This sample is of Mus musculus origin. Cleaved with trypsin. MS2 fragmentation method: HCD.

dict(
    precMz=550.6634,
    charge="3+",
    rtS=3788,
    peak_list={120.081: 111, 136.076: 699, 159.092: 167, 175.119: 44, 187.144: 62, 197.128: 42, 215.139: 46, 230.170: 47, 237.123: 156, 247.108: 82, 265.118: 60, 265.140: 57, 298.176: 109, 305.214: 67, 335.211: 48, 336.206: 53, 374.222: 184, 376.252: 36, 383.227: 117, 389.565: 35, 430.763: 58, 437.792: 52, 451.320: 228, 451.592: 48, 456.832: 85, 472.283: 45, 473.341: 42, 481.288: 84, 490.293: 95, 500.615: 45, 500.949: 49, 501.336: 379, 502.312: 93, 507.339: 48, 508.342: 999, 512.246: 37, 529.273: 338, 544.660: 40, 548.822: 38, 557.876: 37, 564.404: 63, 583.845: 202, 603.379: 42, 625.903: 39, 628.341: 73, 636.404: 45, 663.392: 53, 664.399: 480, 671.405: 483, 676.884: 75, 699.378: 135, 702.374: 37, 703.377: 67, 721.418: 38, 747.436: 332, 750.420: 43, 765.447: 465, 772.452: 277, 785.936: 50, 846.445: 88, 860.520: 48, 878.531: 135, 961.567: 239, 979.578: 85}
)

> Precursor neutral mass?
(m/z − 1.00728) × 3 = 1648.968 Da.

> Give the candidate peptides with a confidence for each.
(+304.21)-PVYTLTYGK(+304.21) (99%)

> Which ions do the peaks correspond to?
imm. Y = 136.08; int TL-CO = 187.14; int TL-H2O = 197.13; int TL = 215.14; int YT-CO = 237.12; int YT-H2O = 247.11; int YT = 265.12; cleaved tag = 305.21; y3++ = 336.21; y1 = 451.32; a2 = 473.34; b2 = 501.34; y2 = 508.34; precursor-H2O+++ = 544.66; a3 = 636.40; b3 = 664.40; y3 = 671.41; b4-H2O = 747.44; b4 = 765.45; y4 = 772.45; b5-H2O = 860.52; b5 = 878.53; b6-H2O = 961.57; b6 = 979.58

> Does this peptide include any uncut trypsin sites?
There are none.

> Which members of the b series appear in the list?
b2, b3, b4, b5 and b6.